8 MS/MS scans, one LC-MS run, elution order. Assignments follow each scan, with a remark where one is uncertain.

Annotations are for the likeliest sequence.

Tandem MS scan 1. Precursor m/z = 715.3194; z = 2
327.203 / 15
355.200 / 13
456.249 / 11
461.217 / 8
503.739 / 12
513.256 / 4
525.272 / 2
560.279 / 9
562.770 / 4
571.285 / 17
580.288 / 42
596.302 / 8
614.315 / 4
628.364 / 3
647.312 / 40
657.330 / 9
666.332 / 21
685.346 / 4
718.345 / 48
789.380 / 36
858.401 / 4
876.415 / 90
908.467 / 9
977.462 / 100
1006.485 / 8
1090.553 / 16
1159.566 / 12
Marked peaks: 461.217 y4 | 560.279 y5 | 647.312 y6 | 718.345 y7 | 789.380 y8 | 876.415 y9 | 977.462 y10 | 1090.553 y11 | 858.401 y9-H2O | 1159.566 y12-H3PO4 | 580.288 y12-H3PO4++ | 355.200 b4-H3PO4 | 456.249 b5-H3PO4 | 614.315 b7-H3PO4 | 685.346 b8-H3PO4 | 666.332 prec-H3PO4++
What it could be:
* TAS[Phospho]LTSAASVDGNR: 0.95

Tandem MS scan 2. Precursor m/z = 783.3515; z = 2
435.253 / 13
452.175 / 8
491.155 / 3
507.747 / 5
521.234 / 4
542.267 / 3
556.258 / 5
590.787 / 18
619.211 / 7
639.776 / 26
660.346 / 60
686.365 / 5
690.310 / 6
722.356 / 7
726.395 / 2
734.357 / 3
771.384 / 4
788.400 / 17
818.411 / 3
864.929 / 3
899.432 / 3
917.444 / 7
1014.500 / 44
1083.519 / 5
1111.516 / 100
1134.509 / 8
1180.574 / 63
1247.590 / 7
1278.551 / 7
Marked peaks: 660.346 y5 | 788.400 y6 | 917.444 y7 | 1014.500 y8 | 507.747 y8++ | 1278.551 y10 | 639.776 y10++ | 771.384 y6-NH3 | 899.432 y7-H2O | 1083.519 y9-H3PO4 | 542.267 y9-H3PO4++ | 1180.574 y10-H3PO4 | 590.787 y10-H3PO4++ | 734.357 prec-H3PO4++ | 491.155 internal PS[Phospho]PE | 619.211 internal PS[Phospho]PEQ
What it could be:
* TSVPS[Phospho]PEQPQPYR: 0.99

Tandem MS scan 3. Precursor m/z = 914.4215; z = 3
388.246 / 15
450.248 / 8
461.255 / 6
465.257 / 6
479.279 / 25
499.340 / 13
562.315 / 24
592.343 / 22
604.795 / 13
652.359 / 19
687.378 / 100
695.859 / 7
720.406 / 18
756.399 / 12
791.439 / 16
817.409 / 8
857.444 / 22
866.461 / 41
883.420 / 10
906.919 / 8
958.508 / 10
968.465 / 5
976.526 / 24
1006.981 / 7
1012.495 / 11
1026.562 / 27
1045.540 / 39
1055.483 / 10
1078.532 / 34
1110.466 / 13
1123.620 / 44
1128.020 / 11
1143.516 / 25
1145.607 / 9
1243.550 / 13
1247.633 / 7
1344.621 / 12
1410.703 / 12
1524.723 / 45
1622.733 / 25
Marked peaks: 499.340 y4 | 968.465 y9 | 1055.483 y10 | 1243.550 y12 | 1344.621 y13 | 1622.733 y15 | 1145.607 y12-H3PO4 | 1524.723 y15-H3PO4 | 1078.532 y22-H3PO4++
What it could be:
* VTGTEGSSSTLVDYTSTSSTGGS[Phospho]PVRK: 0.60
* VTGTEGSSSTLVDYTSTSS[Phospho]TGGSPVRK: 0.10
* VTGTEGSSSTLVDYTSTSST[Phospho]GGSPVRK: 0.05

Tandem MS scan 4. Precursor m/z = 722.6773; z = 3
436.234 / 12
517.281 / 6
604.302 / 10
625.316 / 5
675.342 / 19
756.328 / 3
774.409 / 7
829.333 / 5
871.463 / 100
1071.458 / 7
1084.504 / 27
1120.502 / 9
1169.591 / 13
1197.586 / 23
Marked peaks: 604.302 y6 | 675.342 y7 | 774.409 y8 | 871.463 y9 | 436.234 y9++ | 756.328 b7-H3PO4 | 1084.504 b11-H3PO4 | 1197.586 b12-H3PO4
What it could be:
* S[Phospho]SRGQEEISGALPVASPASSR: 0.45
* SS[Phospho]RGQEEISGALPVASPASSR: 0.35
* SSRGQEEIS[Phospho]GALPVASPASSR: 0.10

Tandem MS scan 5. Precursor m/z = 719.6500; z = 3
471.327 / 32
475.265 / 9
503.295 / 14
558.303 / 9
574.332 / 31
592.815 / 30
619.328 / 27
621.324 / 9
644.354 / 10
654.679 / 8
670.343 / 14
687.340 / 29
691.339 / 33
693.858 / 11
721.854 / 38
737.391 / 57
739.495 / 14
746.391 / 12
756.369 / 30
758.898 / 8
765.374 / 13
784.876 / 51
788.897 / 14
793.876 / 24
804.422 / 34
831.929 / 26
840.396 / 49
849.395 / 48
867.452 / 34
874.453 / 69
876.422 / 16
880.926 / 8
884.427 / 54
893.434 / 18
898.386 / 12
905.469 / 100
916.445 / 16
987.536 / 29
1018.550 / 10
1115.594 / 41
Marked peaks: 503.295 y4 | 574.332 y5 | 737.391 y6 | 874.453 y7 | 987.536 y8 | 687.340 y11++ | 721.854 y12-H3PO4++ | 765.374 y13-H3PO4++ | 793.876 y14-H3PO4++ | 898.386 y15-NH3++ | 893.434 y16-H3PO4++
What it could be:
* SWAQGSS[Phospho]EQELHYASLQR: 0.90
* SWAQGS[Phospho]SEQELHYASLQR: 0.10

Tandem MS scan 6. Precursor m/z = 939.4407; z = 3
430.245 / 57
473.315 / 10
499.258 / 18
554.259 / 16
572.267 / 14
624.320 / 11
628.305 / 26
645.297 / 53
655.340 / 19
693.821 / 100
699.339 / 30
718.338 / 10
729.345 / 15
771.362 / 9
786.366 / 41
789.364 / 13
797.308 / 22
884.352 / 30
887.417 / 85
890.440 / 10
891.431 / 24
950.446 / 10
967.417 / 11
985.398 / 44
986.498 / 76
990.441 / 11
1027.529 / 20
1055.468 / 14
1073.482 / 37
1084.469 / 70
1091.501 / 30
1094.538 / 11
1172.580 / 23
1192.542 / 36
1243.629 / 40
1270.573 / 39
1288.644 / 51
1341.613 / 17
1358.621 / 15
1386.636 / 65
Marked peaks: 430.245 y4 | 797.308 y7 | 884.352 y8 | 985.398 y9 | 1084.469 y10 | 1270.573 y12 | 1341.613 y13 | 718.338 b8 | 789.364 b9 | 990.441 b11 | 1091.501 b12 | 499.258 y5-H3PO4 | 628.305 y6-H3PO4 | 699.339 y7-H3PO4 | 786.366 y8-H3PO4 | 887.417 y9-H3PO4 | 986.498 y10-H3PO4 | 1172.580 y12-H3PO4 | 1243.629 y13-H3PO4 | 572.267 b7-H2O | 771.362 b9-H2O | 1073.482 b12-H2O | 1358.621 b15-H2O
What it could be:
* GTTATSAQANSTPTSVASVVTSAES[Phospho]PASR: 0.90

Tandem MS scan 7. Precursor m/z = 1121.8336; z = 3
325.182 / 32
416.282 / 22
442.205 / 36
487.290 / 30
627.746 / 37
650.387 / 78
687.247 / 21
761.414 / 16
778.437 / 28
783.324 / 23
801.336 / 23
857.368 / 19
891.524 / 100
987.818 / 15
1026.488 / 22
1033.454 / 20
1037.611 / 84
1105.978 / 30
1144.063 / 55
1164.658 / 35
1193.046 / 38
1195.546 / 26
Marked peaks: 416.282 y4 | 650.387 y6 | 778.437 y7 | 891.524 y8 | 1164.658 y11 | 761.414 y7-NH3 | 487.290 y9-NH3++ | 325.182 b4-H3PO4 | 1195.546 b12-H3PO4 | 687.247 internal PETDED
What it could be:
* LGAT[Phospho]PETDEDLAWDSDNDSSSSVLQYAGVLK: 0.40
* LGATPET[Phospho]DEDLAWDSDNDSSSSVLQYAGVLK: 0.05

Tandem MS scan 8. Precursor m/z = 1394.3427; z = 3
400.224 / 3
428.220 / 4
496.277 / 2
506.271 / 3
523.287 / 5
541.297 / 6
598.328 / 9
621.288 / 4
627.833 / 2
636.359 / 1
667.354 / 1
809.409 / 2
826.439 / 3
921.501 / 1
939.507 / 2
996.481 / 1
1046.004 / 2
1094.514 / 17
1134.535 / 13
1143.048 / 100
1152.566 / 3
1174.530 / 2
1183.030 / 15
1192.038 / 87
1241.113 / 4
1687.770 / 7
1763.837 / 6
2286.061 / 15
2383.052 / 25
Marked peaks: 400.224 y3 | 598.328 y5 | 996.481 y9 | 2286.061 y20 | 2383.052 y21 | 1192.038 y21++ | 428.220 b4 | 541.297 b5 | 826.439 b8 | 939.507 b9 | 667.354 y6-H2O | 1046.004 y19-H3PO4++ | 1094.514 y20-H3PO4++ | 1143.048 y21-H3PO4++ | 1183.030 y21-H2O++ | 1241.113 y23-H3PO4++ | 523.287 b5-H2O | 636.359 b6-H2O | 809.409 b8-NH3 | 921.501 b9-H2O | 621.288 internal PPPVDD
What it could be:
* EALNIIGDISTSTVSTPVPPPVDDTWLQS[Phospho]ASSHSPTPQR: 0.40
* EALNIIGDISTSTVSTPVPPPVDDTWLQSASSHS[Phospho]PTPQR: 0.25
* EALNIIGDISTSTVSTPVPPPVDDT[Phospho]WLQSASSHSPTPQR: 0.20

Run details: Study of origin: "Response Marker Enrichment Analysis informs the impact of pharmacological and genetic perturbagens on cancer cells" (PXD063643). Sample source (organism): Homo sapiens. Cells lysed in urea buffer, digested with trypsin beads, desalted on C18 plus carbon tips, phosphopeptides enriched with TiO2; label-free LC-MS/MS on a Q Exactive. Experimental condition: strain: P31/FUJ; material: acute myeloid leukaemia cell line cells; health: acute myeloid leukaemia; treatment: cytarabine; dose: 2 µM; time: 6 h; extract: phosphopeptide enrichment (TiO2). Protein digestion was performed with trypsin. Acquisition instrument: Q Exactive.